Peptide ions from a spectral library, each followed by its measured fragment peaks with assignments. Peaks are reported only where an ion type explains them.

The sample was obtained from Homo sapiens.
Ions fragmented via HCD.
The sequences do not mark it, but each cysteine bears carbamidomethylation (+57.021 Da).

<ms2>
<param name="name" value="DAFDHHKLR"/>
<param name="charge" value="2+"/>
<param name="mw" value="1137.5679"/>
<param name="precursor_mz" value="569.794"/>
<m_z>110.072 112.088 120.082 157.109 158.093 159.077 175.120 187.072 253.094 266.163 275.125 288.204 334.141 345.715 416.300 553.358 558.233 586.230 690.420 787.432 805.448 952.519</m_z>
<y>44 4 42 5 4 26 78 21 8 7 7 28 6 7 71 100 7 6 62 8 21 6</y>
<assignment>"immonium H" "immonium R-NH3" "immonium F" "y1-H2O" "y1-NH3" "a2" "y1" "b2" "internal DH" "internal HK" "internal HH" "y2" "b3" "y5++" "y3" "y4" "a5" "b5" "y5" "y6-H2O" "y6" "y7"</assignment>
</ms2>
Certainty: very high, 99%